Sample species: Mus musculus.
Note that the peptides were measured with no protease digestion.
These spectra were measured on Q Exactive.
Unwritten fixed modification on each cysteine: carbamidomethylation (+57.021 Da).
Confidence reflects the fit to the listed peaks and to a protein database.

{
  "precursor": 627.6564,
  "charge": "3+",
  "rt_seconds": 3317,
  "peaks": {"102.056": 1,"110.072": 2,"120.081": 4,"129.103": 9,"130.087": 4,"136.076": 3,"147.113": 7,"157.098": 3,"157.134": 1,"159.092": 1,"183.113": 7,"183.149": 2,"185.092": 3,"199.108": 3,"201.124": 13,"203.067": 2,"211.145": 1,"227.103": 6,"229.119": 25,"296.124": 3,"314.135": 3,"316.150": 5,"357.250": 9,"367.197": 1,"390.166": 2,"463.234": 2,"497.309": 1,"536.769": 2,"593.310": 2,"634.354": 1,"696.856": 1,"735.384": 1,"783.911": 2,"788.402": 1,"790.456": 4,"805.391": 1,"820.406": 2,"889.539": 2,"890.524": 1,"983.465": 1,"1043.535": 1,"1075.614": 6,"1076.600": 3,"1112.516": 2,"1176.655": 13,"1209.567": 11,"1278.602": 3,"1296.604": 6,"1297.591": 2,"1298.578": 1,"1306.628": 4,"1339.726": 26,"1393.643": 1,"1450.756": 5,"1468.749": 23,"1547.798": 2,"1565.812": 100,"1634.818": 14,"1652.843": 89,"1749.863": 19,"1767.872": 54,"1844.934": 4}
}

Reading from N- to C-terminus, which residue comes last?
Lysine (K)

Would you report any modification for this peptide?
No, nothing to report.

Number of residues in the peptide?
It has 15 residues.

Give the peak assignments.
102.056: imm(E)
129.103: y1-H2O
130.087: y1-NH3
136.076: imm(Y)
147.113: y1
157.098: internal SP-CO
159.092: imm(W)
183.149: internal PL-CO
185.092: internal SP
199.108: internal PE-CO
201.124: a2
203.067: internal DS
211.145: internal PL
227.103: internal PE
229.119: b2
296.124: internal SPE-H2O
314.135: internal SPE
316.150: b3
357.250: y3
390.166: internal PEY
634.354: y5
790.456: y6
1075.614: y8
1176.655: y9
1339.726: y10
1393.643: b11-NH3
1450.756: y11-H2O
1468.749: y11
1547.798: y12-H2O
1565.812: y12
1652.843: y13
1749.863: y14-H2O
1767.872: y14

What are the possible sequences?
1) IDSPEYTWVRYNPLK [secure]

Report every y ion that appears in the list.
y1, y3, y5, y6, y8, y9, y10, y11, y12, y13 and y14.

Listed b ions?
b2 and b3.